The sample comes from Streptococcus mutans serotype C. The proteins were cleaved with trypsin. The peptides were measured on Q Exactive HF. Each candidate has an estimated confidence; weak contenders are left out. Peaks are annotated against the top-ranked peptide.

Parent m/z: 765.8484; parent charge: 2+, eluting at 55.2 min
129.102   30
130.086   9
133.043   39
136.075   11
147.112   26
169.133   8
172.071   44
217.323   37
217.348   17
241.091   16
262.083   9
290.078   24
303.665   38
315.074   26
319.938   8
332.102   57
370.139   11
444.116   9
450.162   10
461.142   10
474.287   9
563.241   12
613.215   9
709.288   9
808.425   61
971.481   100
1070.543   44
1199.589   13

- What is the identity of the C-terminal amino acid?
  Lysine (K).

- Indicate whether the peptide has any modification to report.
  Yes, it has carbamidomethylation on C3.

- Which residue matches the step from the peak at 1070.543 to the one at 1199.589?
  The residue matching the gap of 129.046 is glutamate (E), residue mass 129.043.

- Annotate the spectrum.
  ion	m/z
y1-H2O	129.102
y1-NH3	130.086
imm C(cam)	133.043
imm Y	136.075
y1	147.112
b2	172.071
int C(+57.02)E-CO	262.083
int C(+57.02)E	290.078
b3-NH3	315.074
b3	332.102
b4-NH3	444.116
int GNYD	450.162
b4	461.142
y4	474.287
y7	808.425
y8	971.481
y9	1070.543
y10	1199.589

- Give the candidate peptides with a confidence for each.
  NGC(+57.02)EVYGNYDLVK, 99%

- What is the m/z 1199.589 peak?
  m/z 1199.589 is assigned as y10, that is, the last 10 residues (EVYGNYDLVK), charge 1+.